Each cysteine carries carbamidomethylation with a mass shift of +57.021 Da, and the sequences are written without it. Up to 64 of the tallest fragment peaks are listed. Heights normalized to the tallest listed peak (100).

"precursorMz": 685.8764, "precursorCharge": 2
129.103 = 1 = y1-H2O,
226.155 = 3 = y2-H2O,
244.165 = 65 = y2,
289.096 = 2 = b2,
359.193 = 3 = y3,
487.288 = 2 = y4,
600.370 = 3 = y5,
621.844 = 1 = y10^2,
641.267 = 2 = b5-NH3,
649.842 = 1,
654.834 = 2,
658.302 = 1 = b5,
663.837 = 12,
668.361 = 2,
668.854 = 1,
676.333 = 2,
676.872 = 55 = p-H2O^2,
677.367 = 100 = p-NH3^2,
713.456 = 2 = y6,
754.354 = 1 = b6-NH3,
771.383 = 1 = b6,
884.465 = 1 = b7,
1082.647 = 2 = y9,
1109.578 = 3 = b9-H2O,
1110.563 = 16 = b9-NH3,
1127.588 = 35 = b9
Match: QCQQLILKDPK [very strong]
PTMs: only the fixed ones
Explained intensity: 94%
Observed mass: 1369.738 Da
Residues whose order the peaks leave open: Q3-L5, P10-K11

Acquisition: Conditions of this sample: run type: standard. Tandem mass spectra were obtained by HCD. Material: synthetic peptides.